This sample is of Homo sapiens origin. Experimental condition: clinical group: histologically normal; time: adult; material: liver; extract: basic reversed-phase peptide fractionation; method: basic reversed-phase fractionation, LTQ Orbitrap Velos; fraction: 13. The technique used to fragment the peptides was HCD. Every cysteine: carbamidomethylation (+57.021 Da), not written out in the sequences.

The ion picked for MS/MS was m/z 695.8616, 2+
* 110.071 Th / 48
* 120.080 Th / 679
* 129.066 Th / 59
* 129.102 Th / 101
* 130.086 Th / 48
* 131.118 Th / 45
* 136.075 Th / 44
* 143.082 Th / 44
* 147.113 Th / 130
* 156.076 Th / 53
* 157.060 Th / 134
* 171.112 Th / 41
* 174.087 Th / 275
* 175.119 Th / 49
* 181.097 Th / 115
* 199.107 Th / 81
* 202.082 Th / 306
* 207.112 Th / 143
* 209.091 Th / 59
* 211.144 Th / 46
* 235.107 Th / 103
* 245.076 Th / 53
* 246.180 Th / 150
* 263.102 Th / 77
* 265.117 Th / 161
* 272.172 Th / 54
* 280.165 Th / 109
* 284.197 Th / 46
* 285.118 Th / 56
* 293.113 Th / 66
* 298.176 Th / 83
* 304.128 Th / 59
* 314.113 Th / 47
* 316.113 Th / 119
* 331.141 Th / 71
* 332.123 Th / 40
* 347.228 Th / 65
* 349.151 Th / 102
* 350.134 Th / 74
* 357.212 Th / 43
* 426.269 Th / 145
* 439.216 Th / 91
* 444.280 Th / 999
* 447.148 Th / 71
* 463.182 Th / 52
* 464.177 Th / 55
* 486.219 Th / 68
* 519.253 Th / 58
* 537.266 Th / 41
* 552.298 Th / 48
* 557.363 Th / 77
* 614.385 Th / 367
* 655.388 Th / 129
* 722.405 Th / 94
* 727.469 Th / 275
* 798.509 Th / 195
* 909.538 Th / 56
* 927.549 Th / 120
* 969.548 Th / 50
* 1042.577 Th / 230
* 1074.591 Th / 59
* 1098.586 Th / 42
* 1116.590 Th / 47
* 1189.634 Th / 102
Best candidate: NSFDEALGLPTVK
ID confidence: 99%
PTMs: none; Bond coverage: 11 of 12; Taxon: Homo sapiens; Observed mass: 1389.709 Da; Order not fixed by the main ion series: N1-S2
Fragment ions: 120.080 (imm(F)), 129.102 (y1-H2O), 130.086 (y1-NH3), 147.113 (y1), 171.112 (int LG), 174.087 (a2), 181.097 (int PT-H2O), 199.107 (int PT), 202.082 (b2), 207.112 (int SF-CO), 211.144 (int LP), 235.107 (int SF), 245.076 (int DE), 246.180 (y2), 263.102 (int FD), 280.165 (int PTV-H2O), 284.197 (int LGL), 298.176 (int PTV), 316.113 (int DEA), 331.141 (b3-H2O), 332.123 (b3-NH3), 347.228 (y3), 349.151 (b3), 350.134 (int SFD), 426.269 (y4-H2O), 444.280 (y4), 447.148 (b4-NH3), 463.182 (int FDEA), 464.177 (b4), 557.363 (y5), 614.385 (y6), 727.469 (y7), 798.509 (y8), 909.538 (y9-H2O), 927.549 (y9), 1042.577 (y10), 1189.634 (y11)